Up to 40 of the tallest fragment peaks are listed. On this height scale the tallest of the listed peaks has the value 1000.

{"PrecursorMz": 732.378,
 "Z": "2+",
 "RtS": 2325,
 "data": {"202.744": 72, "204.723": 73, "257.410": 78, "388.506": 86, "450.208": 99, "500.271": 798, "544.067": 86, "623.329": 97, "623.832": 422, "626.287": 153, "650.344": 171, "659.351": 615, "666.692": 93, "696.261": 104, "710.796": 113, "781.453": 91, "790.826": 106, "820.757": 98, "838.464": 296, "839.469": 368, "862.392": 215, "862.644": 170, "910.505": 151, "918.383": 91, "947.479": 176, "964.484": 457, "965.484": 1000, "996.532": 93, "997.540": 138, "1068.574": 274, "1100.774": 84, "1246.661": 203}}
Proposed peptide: GGGPGAASAGPK[Propionyl]PK[Propionyl]AE
Probability: 40%
Peak labels:
- b7-H2O, 450.208
- y4, 500.271
- b14++, 623.329
- b9, 626.287
- b15-NH3++, 650.344
- y6, 781.453
- y7, 838.464
- b12, 964.484
- y9, 996.532

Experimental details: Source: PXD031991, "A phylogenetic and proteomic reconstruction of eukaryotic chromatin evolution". Experimental condition: organism: Acanthamoeba castellanii; extract: acid-extracted histones. Cleavage enzyme: trypsin. Instrument: Orbitrap Fusion Lumos, CID.